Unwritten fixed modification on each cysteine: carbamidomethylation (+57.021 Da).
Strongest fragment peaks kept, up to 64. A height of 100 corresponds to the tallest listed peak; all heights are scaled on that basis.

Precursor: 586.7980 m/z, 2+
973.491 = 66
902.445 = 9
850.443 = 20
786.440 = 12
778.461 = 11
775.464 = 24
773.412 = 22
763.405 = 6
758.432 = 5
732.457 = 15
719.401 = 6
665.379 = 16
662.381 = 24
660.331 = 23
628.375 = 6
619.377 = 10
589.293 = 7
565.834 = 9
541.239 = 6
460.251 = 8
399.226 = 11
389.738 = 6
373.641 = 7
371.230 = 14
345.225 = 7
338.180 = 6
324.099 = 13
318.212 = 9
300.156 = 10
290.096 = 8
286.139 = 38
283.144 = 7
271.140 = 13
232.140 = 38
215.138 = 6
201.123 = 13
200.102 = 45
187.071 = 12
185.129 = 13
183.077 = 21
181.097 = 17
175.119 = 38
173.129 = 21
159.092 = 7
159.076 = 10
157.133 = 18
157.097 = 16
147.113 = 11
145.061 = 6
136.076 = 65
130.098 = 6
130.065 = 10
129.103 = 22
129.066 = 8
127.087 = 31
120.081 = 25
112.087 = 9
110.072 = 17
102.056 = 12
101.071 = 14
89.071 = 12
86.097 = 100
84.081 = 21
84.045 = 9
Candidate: AQAELAELN[Deamidated]GR
Estimated confidence: 98%
Lower-ranked matches: none found
PTMs: deamidation on N9; Calculated monoisotopic mass: 1171.5833 Da; Explained intensity: 42%; Bond coverage: 8 of 10; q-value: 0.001; Source protein: Nuclease SbcCD subunit C (sbcC, Q9HWB8); Residues: 846-856; Organism: Pseudomonas aeruginosa; Measured neutral mass: 1171.581 Da
Annotated peaks:
175.119  y1
232.140  y2
460.251  y4
589.293  y5
660.331  y6
773.412  y7
973.491  y9
200.102  b2
271.140  b3
183.077  b2-NH3
286.139  int LN[Deamidated]G
84.045  immonium E-H2O
86.097  immonium L/I
101.071  immonium Q
102.056  immonium E
112.087  immonium R-NH3

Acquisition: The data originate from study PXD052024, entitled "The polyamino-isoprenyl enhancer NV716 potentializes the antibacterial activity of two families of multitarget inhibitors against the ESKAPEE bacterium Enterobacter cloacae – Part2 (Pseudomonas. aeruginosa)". The analysed material came from Pseudomonas aeruginosa BWHPSA046. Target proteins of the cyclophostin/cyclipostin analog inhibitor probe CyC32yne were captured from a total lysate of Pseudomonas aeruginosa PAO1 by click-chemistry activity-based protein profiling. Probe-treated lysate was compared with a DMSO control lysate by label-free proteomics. Sample details: strain: PAO1; material: total cell lysate; extract: streptavidin enrichment of desthiobiotin-clicked proteins. Proteins were proteolysed with trypsin. The mass spectrometer used for acquisition was Q Exactive Plus. The peak lists were processed by MaxQuant, which moves fragments of known charge to their 1+ m/z.